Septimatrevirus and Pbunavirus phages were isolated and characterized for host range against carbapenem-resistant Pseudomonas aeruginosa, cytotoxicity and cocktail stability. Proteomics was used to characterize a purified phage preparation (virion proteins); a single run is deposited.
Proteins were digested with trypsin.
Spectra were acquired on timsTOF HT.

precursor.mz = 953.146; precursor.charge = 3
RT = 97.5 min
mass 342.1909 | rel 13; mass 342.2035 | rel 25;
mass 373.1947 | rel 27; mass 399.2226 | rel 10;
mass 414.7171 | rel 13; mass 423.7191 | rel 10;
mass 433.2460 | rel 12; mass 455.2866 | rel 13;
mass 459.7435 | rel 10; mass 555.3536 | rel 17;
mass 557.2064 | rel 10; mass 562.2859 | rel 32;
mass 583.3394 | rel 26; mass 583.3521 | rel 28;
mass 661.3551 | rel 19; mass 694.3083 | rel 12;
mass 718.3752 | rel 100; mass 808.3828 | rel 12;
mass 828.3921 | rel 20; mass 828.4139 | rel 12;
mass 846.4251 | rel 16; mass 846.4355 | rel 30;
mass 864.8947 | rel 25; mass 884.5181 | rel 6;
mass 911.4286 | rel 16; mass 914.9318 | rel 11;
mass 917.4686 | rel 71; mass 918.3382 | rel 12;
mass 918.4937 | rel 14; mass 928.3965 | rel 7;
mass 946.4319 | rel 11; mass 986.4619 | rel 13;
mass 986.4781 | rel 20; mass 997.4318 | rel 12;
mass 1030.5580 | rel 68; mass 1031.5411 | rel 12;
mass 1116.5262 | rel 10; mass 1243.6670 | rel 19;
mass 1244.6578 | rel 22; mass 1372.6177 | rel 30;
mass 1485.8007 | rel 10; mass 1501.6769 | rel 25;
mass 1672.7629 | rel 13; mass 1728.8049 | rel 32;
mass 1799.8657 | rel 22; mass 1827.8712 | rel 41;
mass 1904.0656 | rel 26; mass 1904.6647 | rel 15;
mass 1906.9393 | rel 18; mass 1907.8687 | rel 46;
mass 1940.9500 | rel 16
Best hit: LDLLGAC(+57.02)GWEQEELGGVLAQGVESAAGK
Match probability: 0.99
Competing matches: n/a
PTMs: carbamidomethylation on C7; Molecular formula: C123H197N33O43S; Monoisotopic mass: 2856.3964 Da; Intensity explained: 61%; Bond coverage: 15 of 27; Measured neutral mass: 2856.416 Da; Residues the ladder does not order: L1-L3, G5-A6, C7-W9, E10-E12, S24-K28
Fragment assignments:
* 433.2460 = y5
* 562.2859 = y6
* 661.3551 = y7
* 718.3752 = y8
* 846.4355 = y9
* 423.7191 = y9++
* 917.4686 = y10
* 1030.5580 = y11
* 1243.6670 = y14
* 1485.8007 = y16
* 342.2035 = b3
* 455.2866 = b4
* 583.3394 = b6
* 986.4781 = b9
* 1372.6177 = b12
* 1501.6769 = b13
* 1728.8049 = b16
* 1827.8712 = b17
* 1940.9500 = b18
* 828.4139 = y9-H2O
* 414.7171 = y9-H2O++
* 555.3536 = a6
* 1799.8657 = a17
* 399.2226 = internal-DLLG